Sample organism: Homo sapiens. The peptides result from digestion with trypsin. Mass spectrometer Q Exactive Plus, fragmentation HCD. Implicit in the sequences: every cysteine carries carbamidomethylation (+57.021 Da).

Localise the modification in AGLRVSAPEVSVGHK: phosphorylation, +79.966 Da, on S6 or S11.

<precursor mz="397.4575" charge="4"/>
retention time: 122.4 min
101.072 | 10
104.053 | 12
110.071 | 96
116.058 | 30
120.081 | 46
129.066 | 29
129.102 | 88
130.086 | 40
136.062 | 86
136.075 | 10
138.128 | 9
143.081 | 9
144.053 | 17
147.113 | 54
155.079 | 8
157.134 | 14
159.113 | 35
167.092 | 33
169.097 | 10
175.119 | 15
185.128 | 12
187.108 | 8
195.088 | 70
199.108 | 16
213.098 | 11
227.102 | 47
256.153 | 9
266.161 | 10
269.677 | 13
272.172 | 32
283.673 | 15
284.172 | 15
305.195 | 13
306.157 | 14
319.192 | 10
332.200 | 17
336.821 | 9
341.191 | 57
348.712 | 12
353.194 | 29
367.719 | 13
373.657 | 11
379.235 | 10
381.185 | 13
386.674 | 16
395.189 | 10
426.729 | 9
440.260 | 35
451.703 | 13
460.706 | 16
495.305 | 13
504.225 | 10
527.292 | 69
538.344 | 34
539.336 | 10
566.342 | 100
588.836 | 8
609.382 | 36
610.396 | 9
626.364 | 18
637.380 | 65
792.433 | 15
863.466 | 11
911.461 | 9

The ion evidence from y8^2 at 426.729, y5 at 527.292 and y6 at 626.364 matches a modified S6 and not a modification on S11. Site assignment: S6 (AGLRVS[Phospho]APEVSVGHK).

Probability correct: 0.99
Ion assignments:
ion	m/z
y1	147.113
y2	284.172
y3	341.191
y4	440.260
y5	527.292
y6	626.364
y8^2	426.729
b2	129.066
y1-H2O	129.102
y1-NH3	130.086
y2-H2O	266.161
b6-H3PO4	566.342
b6-H3PO4^2	283.673
b7-H3PO4	637.380
b7-H3PO4^2	319.192
b8-H3PO4^2	367.719
b9-H3PO4	863.466
a2	101.072
internal-SVGH	381.185
Imm-H	110.071